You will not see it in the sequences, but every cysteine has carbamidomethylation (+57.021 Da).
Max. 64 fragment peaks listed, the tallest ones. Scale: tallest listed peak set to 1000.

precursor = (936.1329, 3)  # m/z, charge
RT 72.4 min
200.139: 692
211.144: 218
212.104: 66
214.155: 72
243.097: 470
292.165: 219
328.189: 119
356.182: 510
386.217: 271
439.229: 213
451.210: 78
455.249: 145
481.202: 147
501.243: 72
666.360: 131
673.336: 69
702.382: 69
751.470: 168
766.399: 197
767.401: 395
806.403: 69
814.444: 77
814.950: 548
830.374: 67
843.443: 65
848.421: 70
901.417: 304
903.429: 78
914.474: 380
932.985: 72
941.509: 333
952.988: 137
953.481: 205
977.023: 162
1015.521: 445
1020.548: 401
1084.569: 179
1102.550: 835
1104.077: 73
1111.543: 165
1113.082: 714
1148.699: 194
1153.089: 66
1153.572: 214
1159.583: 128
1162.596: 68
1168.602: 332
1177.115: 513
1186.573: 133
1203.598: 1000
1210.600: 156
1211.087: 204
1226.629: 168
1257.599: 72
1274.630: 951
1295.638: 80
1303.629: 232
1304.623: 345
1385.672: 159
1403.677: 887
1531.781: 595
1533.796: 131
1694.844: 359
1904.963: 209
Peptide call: AKWDTANNPLYKEATSTFTNITYR with an M+1 precursor (confidence 0.90)
Modifications: none
Chemical formula: C126H189N33O40
Share of listed intensity explained: 58%
Bond coverage: 16 of 23
Protein match: Integrin beta-3 (ITGB3, P05106)
Protein positions: 763-786
Measured neutral mass: 2805.377 Da (M+1 peak)
Interpreted peaks: 1203.598 y10 | 1274.630 b11 | 1403.677 y12 | 1102.550 y9 | 200.139 b2 | 1531.781 b13 | 1015.521 y8 | 767.401 y6 | 914.474 y7 | 1694.844 y14 | 901.417 b8 | 386.217 b3 | 1303.629 y22^2+ | 292.165 internal YK | 211.144 internal PL | 439.229 y3 | 1904.963 y16 | 766.399 y13^2+ | 1111.543 b10 | 1385.672 b12-NH3 | 1210.600 y21^2+ | 952.988 y16^2+ | 1186.573 y10-NH3 | 666.360 y5 | 451.210 b8^2+ | 501.243 b4 | 1257.599 b11-NH3 | 673.336 b6 | 702.382 internal PLYKEA | 212.104 internal NP | 1153.089 y20^2+

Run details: The material is from Homo sapiens. Experimental condition: clinical group: rheumatoid arthritis; material: CD14+ monocytes; method: LC-MS/MS Q Exactive. Enzyme used for proteolysis: trypsin. Ions fragmented via HCD.